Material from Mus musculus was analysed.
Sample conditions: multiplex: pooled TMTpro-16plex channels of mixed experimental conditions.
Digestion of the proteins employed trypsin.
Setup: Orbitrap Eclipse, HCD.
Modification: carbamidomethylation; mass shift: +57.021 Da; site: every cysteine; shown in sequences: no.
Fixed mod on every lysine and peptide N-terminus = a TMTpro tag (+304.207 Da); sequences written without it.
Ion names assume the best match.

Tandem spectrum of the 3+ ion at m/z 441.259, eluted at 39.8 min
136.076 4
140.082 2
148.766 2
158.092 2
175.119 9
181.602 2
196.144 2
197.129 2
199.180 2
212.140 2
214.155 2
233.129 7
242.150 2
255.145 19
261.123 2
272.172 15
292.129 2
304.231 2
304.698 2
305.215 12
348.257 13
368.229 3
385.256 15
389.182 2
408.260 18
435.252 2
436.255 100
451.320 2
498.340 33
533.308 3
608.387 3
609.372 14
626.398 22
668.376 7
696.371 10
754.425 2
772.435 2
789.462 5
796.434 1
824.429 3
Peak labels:
mz,ion
175.119,y1
272.172,y2
385.256,y3
498.340,y4
626.398,y5
789.462,y6
436.255,b1
533.308,b2
696.371,b3
824.429,b4
158.092,y1-NH3
255.145,y2-NH3
368.229,y3-NH3
609.372,y5-NH3
772.435,y6-NH3
408.260,a1
668.376,a3
796.434,a4
435.252,precursor-H2O³⁺
214.155,internal QI-CO
233.129,internal PY-CO
242.150,internal QI
261.123,internal PY
292.129,internal YQ
389.182,internal PYQ
136.076,imm(Y)
305.215,intact tag
Sequence: MPYQILPR (prob. 99%)
PTMs: only the fixed ones
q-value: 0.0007
Species: Mus musculus
Residues whose order the peaks leave open: none